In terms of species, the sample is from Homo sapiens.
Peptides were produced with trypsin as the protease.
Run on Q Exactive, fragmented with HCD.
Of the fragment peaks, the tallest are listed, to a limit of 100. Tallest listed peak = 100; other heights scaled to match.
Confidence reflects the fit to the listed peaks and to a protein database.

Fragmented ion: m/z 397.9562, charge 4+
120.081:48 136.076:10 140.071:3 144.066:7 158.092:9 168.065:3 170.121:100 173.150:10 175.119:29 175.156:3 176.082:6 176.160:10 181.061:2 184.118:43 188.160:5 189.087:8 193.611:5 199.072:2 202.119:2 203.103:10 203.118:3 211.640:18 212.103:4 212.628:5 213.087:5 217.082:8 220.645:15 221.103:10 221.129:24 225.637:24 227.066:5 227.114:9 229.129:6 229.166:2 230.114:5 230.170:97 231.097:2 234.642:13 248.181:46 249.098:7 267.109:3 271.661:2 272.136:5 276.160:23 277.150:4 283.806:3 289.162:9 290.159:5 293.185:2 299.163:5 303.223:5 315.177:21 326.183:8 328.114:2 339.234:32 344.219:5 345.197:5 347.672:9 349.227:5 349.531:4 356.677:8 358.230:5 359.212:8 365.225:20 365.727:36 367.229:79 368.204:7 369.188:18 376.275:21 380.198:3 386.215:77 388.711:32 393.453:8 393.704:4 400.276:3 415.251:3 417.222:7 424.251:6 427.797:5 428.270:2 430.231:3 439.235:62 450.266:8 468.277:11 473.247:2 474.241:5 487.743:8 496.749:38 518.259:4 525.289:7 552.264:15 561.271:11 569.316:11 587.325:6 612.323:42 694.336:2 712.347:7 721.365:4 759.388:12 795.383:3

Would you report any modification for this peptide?
Yes. What should be reported: a TMT 6/10/11-plex tag on the N-terminus and deamidation on N4.

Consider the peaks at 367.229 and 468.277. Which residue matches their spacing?
Subtraction gives 101.048, which matches the residue mass of threonine (T) (101.048).

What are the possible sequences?
[TMT6plex]-HTEN[Deamidated]TFSRPGGR
Match confidence: confident, 99%

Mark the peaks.
175.119 [y1], 289.162 [y3], 386.215 [y4], 193.611 [y4²⁺], 271.661 [y5²⁺], 315.177 [y6²⁺], 388.711 [y7²⁺], 439.235 [y8²⁺], 496.749 [y9²⁺], 561.271 [y10²⁺], 367.229 [b1], 184.118 [b1²⁺], 468.277 [b2], 234.642 [b2²⁺], 299.163 [b3²⁺], 712.347 [b4], 356.677 [b4²⁺], 158.092 [y1-NH3], 272.136 [y3-NH3], 368.204 [y4-H2O], 369.188 [y4-NH3], 525.289 [y5-NH3], 612.323 [y6-NH3], 759.388 [y7-NH3], 380.198 [y7-NH3²⁺], 430.231 [y8-H2O²⁺], 487.743 [y9-H2O²⁺], 552.264 [y10-H2O²⁺], 450.266 [b2-H2O], 225.637 [b2-H2O²⁺], 290.159 [b3-H2O²⁺], 694.336 [b4-H2O], 347.672 [b4-H2O²⁺], 795.383 [b5-H2O], 339.234 [a1], 393.453 [parent-H2O⁴⁺], 189.087 [internal N[Deamidated]T-CO], 199.072 [internal N[Deamidated]T-H2O], 203.103 [internal TE-CO], 212.103 [internal PGG], 213.087 [internal TE-H2O], 217.082 [internal N[Deamidated]T], 231.097 [internal TE], 120.081 [imm(F)], 230.170 [whole tag], 393.704 [parent-H2O⁴⁺ isotope]

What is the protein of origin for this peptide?
Caldesmon (CALD1, Q05682), residues 505 to 516.

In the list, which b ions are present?
b1, b2, b3 and b4.

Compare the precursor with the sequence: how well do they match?
Theoretical m/z 397.9562; mass error 0.0 ppm.

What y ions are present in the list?
y1, y3, y4, y5, y6, y7, y8, y9 and y10.